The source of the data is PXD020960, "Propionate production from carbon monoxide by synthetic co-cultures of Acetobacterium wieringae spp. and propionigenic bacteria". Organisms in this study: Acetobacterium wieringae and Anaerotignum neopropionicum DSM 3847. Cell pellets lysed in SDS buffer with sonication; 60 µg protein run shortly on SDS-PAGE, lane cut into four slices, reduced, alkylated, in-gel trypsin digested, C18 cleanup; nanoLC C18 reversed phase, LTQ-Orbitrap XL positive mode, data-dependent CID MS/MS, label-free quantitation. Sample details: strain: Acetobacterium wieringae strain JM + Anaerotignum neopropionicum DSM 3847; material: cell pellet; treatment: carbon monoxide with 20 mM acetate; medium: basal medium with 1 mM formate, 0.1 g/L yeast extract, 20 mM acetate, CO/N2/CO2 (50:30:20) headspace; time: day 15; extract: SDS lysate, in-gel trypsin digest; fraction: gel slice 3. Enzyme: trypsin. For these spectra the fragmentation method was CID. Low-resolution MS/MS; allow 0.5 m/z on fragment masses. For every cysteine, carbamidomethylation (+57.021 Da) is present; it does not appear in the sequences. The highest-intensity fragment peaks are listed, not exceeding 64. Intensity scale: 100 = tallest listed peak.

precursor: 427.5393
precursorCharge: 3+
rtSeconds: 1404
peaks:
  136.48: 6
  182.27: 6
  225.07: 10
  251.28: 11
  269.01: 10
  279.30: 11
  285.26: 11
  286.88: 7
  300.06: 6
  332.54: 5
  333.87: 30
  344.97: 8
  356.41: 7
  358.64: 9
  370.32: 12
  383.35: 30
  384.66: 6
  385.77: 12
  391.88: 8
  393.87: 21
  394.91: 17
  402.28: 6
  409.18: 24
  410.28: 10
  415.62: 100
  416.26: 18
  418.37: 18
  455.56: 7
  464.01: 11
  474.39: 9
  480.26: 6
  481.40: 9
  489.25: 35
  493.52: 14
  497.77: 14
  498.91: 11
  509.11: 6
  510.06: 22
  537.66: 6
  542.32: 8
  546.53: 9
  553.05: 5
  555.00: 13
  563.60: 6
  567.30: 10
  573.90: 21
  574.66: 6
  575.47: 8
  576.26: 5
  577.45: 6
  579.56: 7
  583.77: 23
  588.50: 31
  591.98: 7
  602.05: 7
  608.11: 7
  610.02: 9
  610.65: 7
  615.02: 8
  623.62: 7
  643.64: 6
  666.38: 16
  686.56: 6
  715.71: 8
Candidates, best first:
- DGNQTVPHLHY	high
Formula: C56H81N17O18; Calculated mass: 1279.5945 Da; Precursor error: +1.2 ppm; Species: Acetobacterium wieringae
Annotation:
y(1) 182.27
y(4)++ 285.26
y(5) 666.38
y(5)++ 333.87
y(6)++ 383.35
y(8)++ 497.77
y(9)++ 555.00
y(10)++ 583.77
b(3)-H2O 269.01
b(8)-H2O++ 416.26
y(8)-NH3++ or y(8)-H2O++ 489.25